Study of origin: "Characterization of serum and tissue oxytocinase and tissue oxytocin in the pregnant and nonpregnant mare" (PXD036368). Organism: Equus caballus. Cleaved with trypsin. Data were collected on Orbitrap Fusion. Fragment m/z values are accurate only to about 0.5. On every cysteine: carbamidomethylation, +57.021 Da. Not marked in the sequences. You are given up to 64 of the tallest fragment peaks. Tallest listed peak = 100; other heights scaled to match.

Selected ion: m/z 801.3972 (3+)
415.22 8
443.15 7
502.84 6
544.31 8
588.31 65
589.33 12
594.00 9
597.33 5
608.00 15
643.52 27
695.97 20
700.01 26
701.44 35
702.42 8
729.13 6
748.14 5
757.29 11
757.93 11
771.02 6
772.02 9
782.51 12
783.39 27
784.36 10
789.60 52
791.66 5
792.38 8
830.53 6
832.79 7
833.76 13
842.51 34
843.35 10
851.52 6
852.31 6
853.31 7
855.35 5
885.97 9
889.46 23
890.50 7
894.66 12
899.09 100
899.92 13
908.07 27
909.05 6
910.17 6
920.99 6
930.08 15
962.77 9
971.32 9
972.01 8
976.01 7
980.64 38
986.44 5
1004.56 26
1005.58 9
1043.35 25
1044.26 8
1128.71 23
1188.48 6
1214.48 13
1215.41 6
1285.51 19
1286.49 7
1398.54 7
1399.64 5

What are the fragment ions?
a4+ = 415.22 | b4+ = 443.15 | y9++ = 502.84 | b5+ = 544.31 | y5+ = 588.31 | y5+ iso1 = 589.33 | b6-H2O+ = 597.33 | b11++ = 608.00 | b12++ = 643.52 | y13-H2O++ = 695.97 | b13++ = 700.01 | y6+ = 701.44 | y6+ iso1 = 702.42 | b14++ = 757.29 | y15++ = 830.53 | b16-H2O++ = 842.51 | b16++ = 851.52 | y8+ = 889.46 | y8+ iso1 = 890.50 | y16++ = 894.66 | b17-H2O++ = 899.09 | b17++ = 908.07 | y17-H2O++ = 920.99 | y17++ = 930.08 | y18++ = 980.64 | y9-H2O+ = 986.44 | y9+ = 1004.56 | y9+ iso1 = 1005.58 | b21++ = 1128.71 | y11+ = 1188.48 | b11+ = 1214.48 | b11+ iso1 = 1215.41 | b12+ = 1285.51 | b12+ iso1 = 1286.49 | b13+ = 1398.54 | b13+ iso1 = 1399.64

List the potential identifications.
[Gln->pyro-Glu]-QAFITAQNHGYALDSTLPTGWK
Conf.: secure, 99%
Alternative assignments: -

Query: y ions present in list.
y5, y6, y8, y9, y11, y15, y16, y17 and y18.

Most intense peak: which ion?
Assignment for m/z 899.09: b17-H2O++, i.e. the first 17 residues (QAFITAQNHGYALDSTL), charge 2+ after loss of water.